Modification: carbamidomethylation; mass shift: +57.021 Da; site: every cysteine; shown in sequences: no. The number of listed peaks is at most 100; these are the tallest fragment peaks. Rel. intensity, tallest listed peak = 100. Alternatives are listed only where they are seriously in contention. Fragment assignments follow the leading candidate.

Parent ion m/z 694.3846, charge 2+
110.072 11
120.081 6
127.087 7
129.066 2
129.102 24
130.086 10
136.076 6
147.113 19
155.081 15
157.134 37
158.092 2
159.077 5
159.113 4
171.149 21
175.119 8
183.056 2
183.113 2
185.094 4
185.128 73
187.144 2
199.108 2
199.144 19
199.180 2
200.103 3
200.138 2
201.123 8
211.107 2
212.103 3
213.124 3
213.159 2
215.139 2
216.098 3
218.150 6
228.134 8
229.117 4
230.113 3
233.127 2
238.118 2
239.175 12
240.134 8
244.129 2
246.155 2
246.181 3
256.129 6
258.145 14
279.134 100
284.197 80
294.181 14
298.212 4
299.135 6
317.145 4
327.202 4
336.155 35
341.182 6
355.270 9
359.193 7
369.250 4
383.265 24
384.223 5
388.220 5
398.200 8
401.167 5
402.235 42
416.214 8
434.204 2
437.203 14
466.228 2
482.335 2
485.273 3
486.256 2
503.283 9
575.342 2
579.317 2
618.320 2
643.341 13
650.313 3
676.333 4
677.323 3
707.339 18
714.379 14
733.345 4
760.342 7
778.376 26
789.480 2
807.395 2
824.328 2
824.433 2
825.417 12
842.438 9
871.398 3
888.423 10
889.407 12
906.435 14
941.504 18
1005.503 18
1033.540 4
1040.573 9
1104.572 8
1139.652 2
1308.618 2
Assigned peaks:
147.113  y1
218.150  y2
402.235  y4
503.283  y5
650.313  y6
707.339  y7
778.376  y8
906.435  y9
1005.503  y10
1104.572  y11
185.128  b2
284.197  b3
383.265  b4
482.335  b5
129.102  y1-H2O
130.086  y1-NH3
200.138  y2-H2O
201.123  y2-NH3
384.223  y4-H2O
485.273  y5-H2O
486.256  y5-NH3
643.341  y7-CH4SO
714.379  y8-CH4SO
842.438  y9-CH4SO
888.423  y9-H2O
889.407  y9-NH3
941.504  y10-CH4SO
1040.573  y11-CH4SO
157.134  a2
355.270  a4
129.066  internal AG
159.077  internal SA
171.149  internal VV-CO
185.094  internal PS
199.108  internal TP
199.144  internal VV
200.103  internal QA
213.159  internal IV
228.134  internal VQ
238.118  internal PSA-H2O
256.129  internal PSA
298.212  internal VVV
327.202  internal VVQ
Candidates:
1. AIVVVQAGM[+15.9949]TPSAK	99%
Molecular formula: C60H106N16O19S | Theoretical neutral mass: 1386.7541 Da | Precursor error: +0.4 ppm | Bonds covered: 11 of 13 | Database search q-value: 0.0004 | Stretches of unproven order: A1-I2, P11-S12

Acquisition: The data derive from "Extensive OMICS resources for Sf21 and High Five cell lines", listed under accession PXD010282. Species in the dataset: Spodoptera frugiperda and Trichoplusia ni. Recorded for this sample: strain: Sf21; material: cells; extract: tryptic peptides, high pH reversed-phase prefractionated; method: MaxQuant Andromeda peak list, HCD FTMS. For digestion, trypsin was used. Fragments with a clear isotope pattern were recalculated as singly charged ions.